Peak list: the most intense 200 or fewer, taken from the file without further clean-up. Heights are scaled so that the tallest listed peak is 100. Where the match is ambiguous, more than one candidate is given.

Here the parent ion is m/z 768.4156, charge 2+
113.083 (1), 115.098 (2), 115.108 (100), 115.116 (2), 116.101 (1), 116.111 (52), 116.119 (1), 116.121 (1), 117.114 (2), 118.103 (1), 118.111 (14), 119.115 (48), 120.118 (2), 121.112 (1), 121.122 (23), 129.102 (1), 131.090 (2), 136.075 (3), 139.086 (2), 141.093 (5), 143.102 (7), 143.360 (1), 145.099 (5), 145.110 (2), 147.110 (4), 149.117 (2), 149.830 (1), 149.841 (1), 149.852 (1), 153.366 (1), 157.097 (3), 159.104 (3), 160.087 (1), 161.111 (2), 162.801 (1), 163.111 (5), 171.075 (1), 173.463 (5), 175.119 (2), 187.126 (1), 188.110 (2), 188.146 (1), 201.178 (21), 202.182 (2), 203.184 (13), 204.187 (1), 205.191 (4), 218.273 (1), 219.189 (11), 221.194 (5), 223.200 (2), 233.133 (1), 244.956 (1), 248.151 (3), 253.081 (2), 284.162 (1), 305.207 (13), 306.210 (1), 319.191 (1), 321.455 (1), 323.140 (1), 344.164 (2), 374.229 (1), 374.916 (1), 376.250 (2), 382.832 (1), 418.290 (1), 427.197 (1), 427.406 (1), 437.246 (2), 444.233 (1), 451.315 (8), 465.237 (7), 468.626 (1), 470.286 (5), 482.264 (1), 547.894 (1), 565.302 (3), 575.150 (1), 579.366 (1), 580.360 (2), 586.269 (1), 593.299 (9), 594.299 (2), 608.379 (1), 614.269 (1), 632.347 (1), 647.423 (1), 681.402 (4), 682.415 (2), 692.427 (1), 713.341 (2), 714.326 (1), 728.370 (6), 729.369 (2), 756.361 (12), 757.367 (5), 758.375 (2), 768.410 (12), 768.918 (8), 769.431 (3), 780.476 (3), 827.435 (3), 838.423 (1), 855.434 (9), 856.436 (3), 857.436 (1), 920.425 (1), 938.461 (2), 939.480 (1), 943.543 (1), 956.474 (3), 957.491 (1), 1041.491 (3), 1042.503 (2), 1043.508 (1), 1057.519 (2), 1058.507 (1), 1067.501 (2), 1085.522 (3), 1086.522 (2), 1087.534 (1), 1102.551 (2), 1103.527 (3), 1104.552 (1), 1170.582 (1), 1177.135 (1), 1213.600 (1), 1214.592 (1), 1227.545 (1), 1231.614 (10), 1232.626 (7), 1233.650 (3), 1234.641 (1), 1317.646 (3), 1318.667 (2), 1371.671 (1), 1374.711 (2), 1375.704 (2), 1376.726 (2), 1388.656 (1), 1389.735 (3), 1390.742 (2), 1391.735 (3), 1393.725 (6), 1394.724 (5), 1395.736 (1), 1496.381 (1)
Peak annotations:
451.315	y1 +K[iTRAQ8plex]
580.360	y2 +E
681.402	y3 +T
780.476	y4 +V
943.543	y5 +Y
465.237	b1 +[iTRAQ8plex]-C[Carbamidomethyl]
593.299	b2 +Q
756.361	b3 +Y
855.434	b4 +V
956.474	b5 +T
1085.522	b6 +E
938.461	b5-H2O
1067.501	b6-H2O
437.246	a1
565.302	a2
728.370	a3
827.435	a4
1057.519	a6
136.075	immonium Y
115.108	reporter
115.116	reporter
116.101	reporter
116.111	reporter
116.119	reporter
116.121	reporter
117.114	reporter
118.103	reporter
118.111	reporter
119.115	reporter
120.118	reporter
121.112	reporter
121.122	reporter
594.299	b2+i
729.369	a3+i
757.367	b3+i
758.375	b3+2i
856.436	b4+i
857.436	b4+2i
1086.522	b6+i
1087.534	b6+2i
Possible sequences:
#1 [iTRAQ8plex]-C[Carbamidomethyl]QYVTEK[iTRAQ8plex], probability 99%
Formula: C53[13C]14H110N16[15N]2O20S
Precursor mass error: -7.1 ppm
Share of listed intensity explained: 55%
Bond coverage: 6 of 6

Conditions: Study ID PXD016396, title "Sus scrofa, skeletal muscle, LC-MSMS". The sample originates from Sus scrofa domesticus. Digestion: trypsin. The mass spectrometer used was Orbitrap Fusion, with HCD as the fragmentation method.